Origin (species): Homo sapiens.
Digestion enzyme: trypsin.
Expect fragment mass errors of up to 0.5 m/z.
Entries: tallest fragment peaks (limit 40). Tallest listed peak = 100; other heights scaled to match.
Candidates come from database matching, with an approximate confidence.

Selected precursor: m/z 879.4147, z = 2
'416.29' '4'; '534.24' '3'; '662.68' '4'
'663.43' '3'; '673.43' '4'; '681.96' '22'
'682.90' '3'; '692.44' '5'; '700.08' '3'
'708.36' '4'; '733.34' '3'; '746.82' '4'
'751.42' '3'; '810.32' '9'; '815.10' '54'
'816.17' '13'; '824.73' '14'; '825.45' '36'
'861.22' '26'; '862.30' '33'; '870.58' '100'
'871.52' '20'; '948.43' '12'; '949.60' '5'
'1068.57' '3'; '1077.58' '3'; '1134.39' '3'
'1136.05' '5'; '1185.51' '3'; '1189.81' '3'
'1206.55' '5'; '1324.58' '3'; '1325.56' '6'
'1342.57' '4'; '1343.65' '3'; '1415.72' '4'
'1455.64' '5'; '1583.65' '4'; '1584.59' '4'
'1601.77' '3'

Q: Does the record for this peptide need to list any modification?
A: No reportable modification.

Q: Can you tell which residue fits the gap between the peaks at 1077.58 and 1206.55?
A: The two peaks differ by 128.97; this matches glutamate (E), residue mass 129.04.

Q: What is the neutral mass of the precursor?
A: 1756.815 Da, the result of (m/z minus 1.00728) times 2.

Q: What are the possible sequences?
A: EHEREEFQQEIQR
Match probability: 99%
Could also be: none close

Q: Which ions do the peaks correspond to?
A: 870.58 [prec-H2O(2+)]; 815.10 [y12(2+)]; 681.96 [y10(2+)]; 948.43 [y7]; 810.32 [b6]; 1325.56 [b10-NH3]; 1206.55 [y9]; 1455.64 [b11]; 949.60 [y7+i]; 416.29 [y3]; 1583.65 [b12]; 673.43 [y5]; 1342.57 [b10]; 1584.59 [b12+i]; 1324.58 [b10-H2O]; 1343.65 [b10+i]; 1077.58 [y8]; 1185.51 [a9]; 1068.57 [b8-NH3]; 534.24 [b4-H2O]